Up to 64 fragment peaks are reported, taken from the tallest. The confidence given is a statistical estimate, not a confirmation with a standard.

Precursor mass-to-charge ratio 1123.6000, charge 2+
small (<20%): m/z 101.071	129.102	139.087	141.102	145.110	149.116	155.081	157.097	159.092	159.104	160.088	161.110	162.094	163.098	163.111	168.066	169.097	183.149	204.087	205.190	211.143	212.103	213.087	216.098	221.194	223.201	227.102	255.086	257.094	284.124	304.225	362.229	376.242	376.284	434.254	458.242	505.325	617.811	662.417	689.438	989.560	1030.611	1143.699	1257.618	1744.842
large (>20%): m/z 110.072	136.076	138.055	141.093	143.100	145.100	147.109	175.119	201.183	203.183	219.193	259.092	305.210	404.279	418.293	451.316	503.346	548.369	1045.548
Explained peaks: {"101.071": "Q immonium", "136.076": "Y immonium", "159.092": "W immonium", "175.119": "y(1)", "305.210": "intact tag", "376.284": "a(1)", "404.279": "b(1)", "503.346": "b(2)", "689.438": "b(3)", "989.560": "b(6)", "1045.548": "y(8)", "1257.618": "y(10)"}
Assignment: [+304.2054]-VVWTAQPDTFAYFQLR (probable, 90%)
PTMs: an iTRAQ 8-plex tag on the N-terminus
Molecular formula: C100[13C]7H156N25[15N]O27
Calculated mass: 2245.1838 Da
Mass error: +0.7 ppm
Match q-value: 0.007
Protein match: Tenascin-X (TNXB, P22105)
Residues: 979-994
Organism: Homo sapiens
Residues whose order the peaks leave open: T4-Q6, P7-D8, T9-L15

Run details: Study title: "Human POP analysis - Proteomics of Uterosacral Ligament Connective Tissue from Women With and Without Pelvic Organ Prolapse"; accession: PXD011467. Sample species: Homo sapiens. The sample: material: uterosacral ligament connective tissue. Cleavage enzyme: trypsin. Run on Q Exactive.